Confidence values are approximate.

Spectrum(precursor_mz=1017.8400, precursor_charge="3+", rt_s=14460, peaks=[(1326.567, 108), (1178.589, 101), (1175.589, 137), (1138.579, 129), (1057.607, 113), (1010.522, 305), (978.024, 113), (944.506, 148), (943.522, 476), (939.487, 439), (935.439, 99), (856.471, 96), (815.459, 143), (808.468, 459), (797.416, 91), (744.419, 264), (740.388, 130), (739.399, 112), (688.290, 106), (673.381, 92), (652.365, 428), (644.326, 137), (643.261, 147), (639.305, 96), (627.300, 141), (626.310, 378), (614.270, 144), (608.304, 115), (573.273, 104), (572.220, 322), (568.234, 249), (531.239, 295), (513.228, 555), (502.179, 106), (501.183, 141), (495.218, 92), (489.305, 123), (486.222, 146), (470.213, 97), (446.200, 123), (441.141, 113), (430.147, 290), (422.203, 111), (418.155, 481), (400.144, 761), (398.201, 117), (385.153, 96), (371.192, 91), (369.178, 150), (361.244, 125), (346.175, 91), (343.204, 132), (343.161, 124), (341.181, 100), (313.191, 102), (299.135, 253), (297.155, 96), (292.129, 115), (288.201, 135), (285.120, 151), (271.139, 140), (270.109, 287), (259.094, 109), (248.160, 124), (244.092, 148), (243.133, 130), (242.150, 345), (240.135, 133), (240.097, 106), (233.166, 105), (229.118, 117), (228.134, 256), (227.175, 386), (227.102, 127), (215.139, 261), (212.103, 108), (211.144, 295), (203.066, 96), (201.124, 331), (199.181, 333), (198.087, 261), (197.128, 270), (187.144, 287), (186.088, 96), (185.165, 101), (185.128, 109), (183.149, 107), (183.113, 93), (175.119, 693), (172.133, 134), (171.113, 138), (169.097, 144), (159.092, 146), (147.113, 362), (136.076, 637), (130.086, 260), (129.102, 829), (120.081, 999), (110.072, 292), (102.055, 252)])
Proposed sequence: DSNTILLPSN(deam)PGDVTSMVAQAMGVYGALTK
Est. probability: 0.75
Competing matches: DSNTILLPSNPGDVTSMVAQAMGVYGALTK as its M+1 isotope [0.10]; DSNTILLPSNPGDVTSMVAQ(deam)AMGVYGALTK [0.05]
Source protein: Stomatin-like protein 2, mitochondrial (STOML2, Q9UJZ1)
Position in protein: 292-321
Measured neutral mass: 3050.498 Da
Identified fragments for the first candidate:
- 129.102: y1-18
- 400.144: b4-18
- 136.076: Imm-Y
- 513.228: b5-18
- 418.155: b4
- 808.468: y8
- 939.487: y9
- 652.365: y6
- 626.310: b6-18
- 147.113: y1
- 242.150: int(GAL)
- 1010.522: y10
- 531.239: b5
- 270.109: int(N(deam)PG)
- 130.086: y1-17
- 369.178: int(PGDV)
- 627.300: b6-17
- 271.139: int(AQA)
- 644.326: b6
- 740.388: b7-17
- 1138.579: y11
- 361.244: y3
- 248.160: y2
- 489.305: y5
- 292.129: int(YGA)
- 739.399: b7-18
- 203.066: b2

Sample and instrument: The sample was obtained from Homo sapiens. Sample conditions: material: primary fibroblasts; treatment: untreated control; extract: nuclear protein fraction; method: LC-MS/MS Q Exactive, data-dependent, label-free. Protease: trypsin. Fragmentation: HCD.